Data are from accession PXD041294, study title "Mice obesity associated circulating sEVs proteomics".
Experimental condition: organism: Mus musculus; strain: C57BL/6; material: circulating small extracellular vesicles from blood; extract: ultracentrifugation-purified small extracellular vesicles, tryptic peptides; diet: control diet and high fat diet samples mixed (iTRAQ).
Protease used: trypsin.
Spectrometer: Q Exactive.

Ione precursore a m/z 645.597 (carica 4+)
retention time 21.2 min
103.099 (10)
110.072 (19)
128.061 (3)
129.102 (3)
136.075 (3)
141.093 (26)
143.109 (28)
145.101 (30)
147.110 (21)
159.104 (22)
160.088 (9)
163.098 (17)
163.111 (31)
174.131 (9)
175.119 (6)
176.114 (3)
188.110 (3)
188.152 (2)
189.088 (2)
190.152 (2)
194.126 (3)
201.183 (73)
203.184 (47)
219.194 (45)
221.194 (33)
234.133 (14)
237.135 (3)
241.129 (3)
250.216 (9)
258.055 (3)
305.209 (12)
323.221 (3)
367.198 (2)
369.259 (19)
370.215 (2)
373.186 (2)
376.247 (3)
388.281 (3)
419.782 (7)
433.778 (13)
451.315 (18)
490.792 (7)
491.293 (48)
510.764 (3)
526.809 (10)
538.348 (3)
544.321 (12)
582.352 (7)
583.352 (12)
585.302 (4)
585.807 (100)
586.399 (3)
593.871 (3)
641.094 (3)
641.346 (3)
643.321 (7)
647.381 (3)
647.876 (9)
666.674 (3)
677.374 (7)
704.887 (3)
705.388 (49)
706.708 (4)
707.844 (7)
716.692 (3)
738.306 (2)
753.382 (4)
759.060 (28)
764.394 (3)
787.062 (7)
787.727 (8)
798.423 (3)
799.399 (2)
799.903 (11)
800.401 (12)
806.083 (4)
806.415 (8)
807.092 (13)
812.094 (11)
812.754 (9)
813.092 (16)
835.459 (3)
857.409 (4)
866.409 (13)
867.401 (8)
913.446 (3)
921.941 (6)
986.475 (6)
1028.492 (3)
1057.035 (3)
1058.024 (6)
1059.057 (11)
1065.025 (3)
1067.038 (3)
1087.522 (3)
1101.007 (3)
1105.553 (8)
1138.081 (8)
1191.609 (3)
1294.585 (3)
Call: [iTRAQ8plex]-K[iTRAQ8plex]EDALEDTRDSEMK[iTRAQ8plex] 99%
Molecular formula: C87[13C]21H183N28[15N]3O38S; Backbone bonds with an ion: 11 of 13; Precursor neutral mass: 2578.359 Da
Peak annotations:
ion	m/z
tag ion	305.209
b1++	369.259
b2++	433.778
y1	451.315
b3++	491.293
b4++	526.809
y2	582.352
b5++	583.352
y7++	585.807
p-H2O++++	641.094
p-NH3++++	641.346
y8++	643.321
b6++	647.876
b12+++	666.674
b7++	705.388
y9++	707.844
y10++	764.394
y4	798.423
y11++	799.903
y11++ 13C	800.401
y12++	857.409
y5	913.446
y13++	921.941
b13++	1065.025